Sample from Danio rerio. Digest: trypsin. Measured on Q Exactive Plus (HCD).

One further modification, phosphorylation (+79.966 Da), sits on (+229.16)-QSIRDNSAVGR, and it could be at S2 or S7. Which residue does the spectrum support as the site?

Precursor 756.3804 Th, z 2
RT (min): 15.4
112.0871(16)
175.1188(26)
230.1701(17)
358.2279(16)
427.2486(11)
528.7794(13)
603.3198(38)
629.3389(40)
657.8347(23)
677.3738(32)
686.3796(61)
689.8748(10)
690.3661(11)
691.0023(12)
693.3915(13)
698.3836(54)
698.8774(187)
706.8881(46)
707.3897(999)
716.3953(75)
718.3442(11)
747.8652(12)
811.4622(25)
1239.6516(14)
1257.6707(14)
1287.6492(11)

Modification site S2, peptide (+229.16)-QS(+79.97)IRDNSAVGR. For y6 at 603.3198 and y7 at 718.3442, S2 gives a match and placement on S7 gives none.

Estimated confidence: very high, 99%
Fragment assignments:
imm(R-NH3): 112.09
y1: 175.12
intact tag: 230.17
b1: 358.23
b2-H3PO4: 427.25
y10-H3PO4++: 528.78
y6: 603.32
p-H3PO4++: 707.39
y7: 718.34
p-NH3++: 747.87
b5-H3PO4: 811.46
b10-H3PO4: 1239.65